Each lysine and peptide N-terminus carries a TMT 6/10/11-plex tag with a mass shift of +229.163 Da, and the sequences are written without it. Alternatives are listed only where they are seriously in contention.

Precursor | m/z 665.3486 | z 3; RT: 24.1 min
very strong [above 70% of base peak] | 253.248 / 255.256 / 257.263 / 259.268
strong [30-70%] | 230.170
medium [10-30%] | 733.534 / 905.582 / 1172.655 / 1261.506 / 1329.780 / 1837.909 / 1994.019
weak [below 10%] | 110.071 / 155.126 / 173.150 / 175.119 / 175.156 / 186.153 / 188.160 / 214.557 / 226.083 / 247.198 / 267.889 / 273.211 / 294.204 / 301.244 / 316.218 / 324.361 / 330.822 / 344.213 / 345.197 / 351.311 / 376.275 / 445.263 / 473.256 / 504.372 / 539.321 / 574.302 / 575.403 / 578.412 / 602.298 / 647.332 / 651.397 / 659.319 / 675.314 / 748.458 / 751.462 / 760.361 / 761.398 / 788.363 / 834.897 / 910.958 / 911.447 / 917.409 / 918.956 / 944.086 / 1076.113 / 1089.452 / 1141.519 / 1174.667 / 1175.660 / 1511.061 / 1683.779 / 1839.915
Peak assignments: cleaved tag (230.170) | precursor (1994.019) | y4 (905.582) | y2 (733.534) | b10 (1261.506) | b8 (1089.452) | b2 (473.256) | b3 (602.298) | y1 (376.275) | b5 (788.363) | b1 (344.213) | b6 (917.409) | a2 (445.263) | b4 (659.319) | y10++ (761.398) | a1 (316.218) | y6++ (539.321) | a3 (574.302)
Possible peptides:
  NEEGEEGDGDKK: near certain
Molecular formula: C74[13C]12H139N18[15N]3O32
Calculated mass: 1993.0209 Da
Precursor mass error: +1.6 ppm
Share of listed intensity explained: 26%
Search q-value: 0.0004
Protein match: Uncharacterized protein (KIW84_032973, A0A9D4XWD7)
Order not shown by the fragments: G7-D8, G9-D10

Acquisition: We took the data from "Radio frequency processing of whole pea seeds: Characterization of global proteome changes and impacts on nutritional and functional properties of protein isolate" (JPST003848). The origin of the sample is Lathyrus oleraceus subsp. oleraceus. The sample: material: seed protein isolate. The protease here was trypsin. Source instrument: Q Exactive.